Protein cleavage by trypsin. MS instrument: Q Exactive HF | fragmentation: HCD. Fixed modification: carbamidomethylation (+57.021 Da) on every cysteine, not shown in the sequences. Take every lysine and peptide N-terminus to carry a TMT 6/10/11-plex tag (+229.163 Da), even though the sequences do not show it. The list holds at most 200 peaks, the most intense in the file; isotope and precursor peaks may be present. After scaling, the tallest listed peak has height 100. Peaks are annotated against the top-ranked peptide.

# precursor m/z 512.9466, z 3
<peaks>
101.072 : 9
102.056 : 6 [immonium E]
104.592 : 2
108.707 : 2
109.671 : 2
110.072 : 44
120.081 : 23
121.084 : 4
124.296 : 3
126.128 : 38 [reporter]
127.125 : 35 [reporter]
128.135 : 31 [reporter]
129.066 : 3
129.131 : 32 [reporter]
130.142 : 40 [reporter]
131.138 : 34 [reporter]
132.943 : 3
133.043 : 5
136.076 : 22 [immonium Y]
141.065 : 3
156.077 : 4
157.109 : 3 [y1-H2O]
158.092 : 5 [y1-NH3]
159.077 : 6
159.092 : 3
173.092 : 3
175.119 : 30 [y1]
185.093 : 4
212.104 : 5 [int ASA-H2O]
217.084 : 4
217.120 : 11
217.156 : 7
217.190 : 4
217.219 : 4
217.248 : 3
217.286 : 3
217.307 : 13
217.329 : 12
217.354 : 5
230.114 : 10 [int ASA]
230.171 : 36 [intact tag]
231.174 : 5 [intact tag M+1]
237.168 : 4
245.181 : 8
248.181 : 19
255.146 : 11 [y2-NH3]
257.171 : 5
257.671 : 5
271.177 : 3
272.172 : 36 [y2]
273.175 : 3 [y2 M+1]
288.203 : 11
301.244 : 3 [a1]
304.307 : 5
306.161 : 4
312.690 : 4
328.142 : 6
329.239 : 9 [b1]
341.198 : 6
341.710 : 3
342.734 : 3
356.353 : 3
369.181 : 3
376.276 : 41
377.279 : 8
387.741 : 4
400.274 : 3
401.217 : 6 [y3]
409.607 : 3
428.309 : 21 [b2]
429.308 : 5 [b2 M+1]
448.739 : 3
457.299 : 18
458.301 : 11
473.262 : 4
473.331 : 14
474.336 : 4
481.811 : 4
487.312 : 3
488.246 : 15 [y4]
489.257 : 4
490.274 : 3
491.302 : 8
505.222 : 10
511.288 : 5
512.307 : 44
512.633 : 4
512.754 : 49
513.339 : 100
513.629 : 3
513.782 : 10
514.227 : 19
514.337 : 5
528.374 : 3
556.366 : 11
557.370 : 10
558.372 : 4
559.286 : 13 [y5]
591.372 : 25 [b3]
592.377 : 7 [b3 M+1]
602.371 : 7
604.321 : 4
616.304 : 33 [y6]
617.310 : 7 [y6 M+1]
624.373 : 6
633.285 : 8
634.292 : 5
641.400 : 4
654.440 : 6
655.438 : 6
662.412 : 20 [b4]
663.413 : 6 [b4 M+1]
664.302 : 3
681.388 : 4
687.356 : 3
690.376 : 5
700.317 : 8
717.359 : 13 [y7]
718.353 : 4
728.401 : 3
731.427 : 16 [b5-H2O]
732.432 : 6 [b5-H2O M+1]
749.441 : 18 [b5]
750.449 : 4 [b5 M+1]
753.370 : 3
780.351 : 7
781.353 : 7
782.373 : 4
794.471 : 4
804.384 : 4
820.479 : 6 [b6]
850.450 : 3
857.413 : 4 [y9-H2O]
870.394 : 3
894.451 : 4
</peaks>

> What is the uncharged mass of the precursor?
1535.818 Da = 3 × (m/z − 1.00728).

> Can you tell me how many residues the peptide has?
Residue count: 13.

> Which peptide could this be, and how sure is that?
VVYASATGASEPR - almost certain, 99%